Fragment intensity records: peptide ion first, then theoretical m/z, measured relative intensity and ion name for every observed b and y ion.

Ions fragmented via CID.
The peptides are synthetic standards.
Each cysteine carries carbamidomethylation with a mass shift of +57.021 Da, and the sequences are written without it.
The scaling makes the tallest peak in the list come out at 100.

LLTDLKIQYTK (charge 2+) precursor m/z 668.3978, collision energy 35
227.18 [9] "b2"
248.16 [3] "y2"
326.69 [2] "y5^2"
328.22 [6] "b3"
342.72 [3] "b6^2"
390.73 [5] "y6^2"
399.26 [4] "b7^2"
411.22 [12] "y3"
443.25 [13] "b4"
447.28 [22] "y7^2"
463.29 [5] "b8^2"
504.79 [14] "y8^2"
539.28 [18] "y4"
544.82 [8] "b9^2"
555.31 [100] "y9^2"
595.34 [23] "b10^2"
611.86 [56] "y10^2"
652.37 [32] "y5"
684.43 [10] "b6"
780.46 [39] "y6"
797.51 [20] "b7"
893.55 [36] "y7"
925.57 [13] "b8"
1008.57 [16] "y8"
1088.64 [6] "b9"
1109.62 [38] "y9"
1189.68 [10] "b10"
1222.70 [2] "y10"

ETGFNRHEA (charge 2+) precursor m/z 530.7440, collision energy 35
415.70 [19] "y7^2"
421.70 [10] "b7^2"
466.22 [33] "y8^2"
486.22 [100] "b8^2"
512.26 [52] "y4"
626.30 [10] "y5"
705.33 [5] "b6"
830.39 [14] "y7"
842.39 [14] "b7"

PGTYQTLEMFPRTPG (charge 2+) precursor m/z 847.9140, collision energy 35
403.20 [3] "y7^2"
430.24 [9] "y4"
467.73 [6] "y8^2"
527.29 [100] "y5"
638.82 [3] "y11^2"
674.36 [52] "y6"
711.35 [21] "b12^2"
720.35 [3] "y12^2"
761.87 [88] "b13^2"
770.88 [3] "y13^2"
799.39 [9] "y14^2"
805.40 [6] "y7"
810.40 [18] "b14^2"
1021.47 [12] "b9"
1168.53 [24] "b10"
1265.59 [3] "b11"
1276.64 [3] "y11"
1522.74 [6] "b13"

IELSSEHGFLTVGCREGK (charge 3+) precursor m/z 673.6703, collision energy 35
243.13 [7] "b2"
353.67 [2] "y6^2"
356.22 [2] "b3"
443.25 [1] "b4"
453.73 [2] "y8^2"
500.74 [1] "b9^2"
510.27 [1] "y9^2"
557.28 [1] "b10^2"
583.80 [1] "y10^2"
607.81 [2] "b11^2"
612.31 [6] "y11^2"
649.31 [3] "y5"
657.34 [4] "b12^2"
659.32 [3] "b6"
680.84 [4] "y12^2"
706.33 [5] "y6"
745.36 [6] "y13^2"
788.88 [16] "y14^2"
796.38 [1] "b7"
805.40 [3] "y7"
832.40 [39] "y15^2"
843.92 [2] "b15^2"
888.94 [100] "y16^2"
906.45 [3] "y8"
908.44 [9] "b16^2"
936.95 [2] "b17^2"
953.46 [18] "y17^2"
1000.47 [1] "b9"